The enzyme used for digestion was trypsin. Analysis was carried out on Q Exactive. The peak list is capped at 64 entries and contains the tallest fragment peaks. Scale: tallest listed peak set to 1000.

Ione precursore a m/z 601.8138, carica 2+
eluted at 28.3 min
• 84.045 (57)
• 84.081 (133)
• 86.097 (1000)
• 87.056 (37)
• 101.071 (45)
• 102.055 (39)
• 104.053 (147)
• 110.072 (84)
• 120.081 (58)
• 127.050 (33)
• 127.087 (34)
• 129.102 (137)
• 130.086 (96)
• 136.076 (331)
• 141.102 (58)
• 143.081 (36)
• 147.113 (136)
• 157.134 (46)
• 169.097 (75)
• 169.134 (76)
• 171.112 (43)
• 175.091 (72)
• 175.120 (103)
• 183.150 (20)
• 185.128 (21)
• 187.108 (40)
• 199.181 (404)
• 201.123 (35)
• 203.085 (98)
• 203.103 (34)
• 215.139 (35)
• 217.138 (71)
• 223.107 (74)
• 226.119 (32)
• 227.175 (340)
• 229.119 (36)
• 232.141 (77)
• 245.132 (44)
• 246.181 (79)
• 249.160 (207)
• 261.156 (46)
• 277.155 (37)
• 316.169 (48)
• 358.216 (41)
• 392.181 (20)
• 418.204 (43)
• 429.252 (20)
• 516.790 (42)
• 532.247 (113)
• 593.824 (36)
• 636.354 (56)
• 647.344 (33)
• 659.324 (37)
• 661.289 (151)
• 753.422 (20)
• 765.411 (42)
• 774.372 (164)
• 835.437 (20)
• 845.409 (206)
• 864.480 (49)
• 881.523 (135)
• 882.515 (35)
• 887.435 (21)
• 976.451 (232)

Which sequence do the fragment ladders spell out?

The precursor, m/z 601.8138 with charge state 2+, has neutral mass 1201.613 Da.

y series, read from the C-terminus, starting from water plus a proton (19.018):
y1 175.120: +156.102 = R
y2 232.141: +57.021 = G
y? 418.204: +186.063 = a mass that would fit W, or A + D, or E + G
y? 532.247: +114.043 = N
y? 661.289: +129.042 = E
y? 774.372: +113.083 = L/I
y? 845.409: +71.037 = A
y? 976.451: +131.042 = M
The whole peptide (MH+) lies 226.17 above the last y ion, matching perhaps L/I + L/I

Reading the b ions from the N-terminus, with a proton (1.007) as the start:
b2 227.175: +226.168 = perhaps L/I + L/I
b3 358.216: +131.041 = M
b4 429.252: +71.036 = A

Together the steps give {226.168}MALEN{186.063}GR, with each open stretch written as its mass. Any L could be I.

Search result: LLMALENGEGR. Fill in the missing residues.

226.168: LL, 226.168 by calculation
186.063: GE, 186.064 by calculation
Whole peptide: calculated 1201.613 Da, measured 1201.613.

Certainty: 99%
Peak identities: 175.120 (y1+), 232.141 (y2+), 418.204 (y4+), 532.247 (y5+), 661.289 (y6+), 774.372 (y7+), 845.409 (y8+), 976.451 (y9+), 227.175 (b2+), 358.216 (b3+), 429.252 (b4+), 199.181 (a2+), 157.134 (internal AL-CO), 175.091 (internal MA-CO), 185.128 (internal AL), 203.085 (internal MA), 217.138 (internal LM-CO), 245.132 (internal LM), 316.169 (internal LMA), 84.045 (E-H2O immonium), 86.097 (L/I immonium), 87.056 (N immonium), 102.055 (E immonium), 104.053 (M immonium)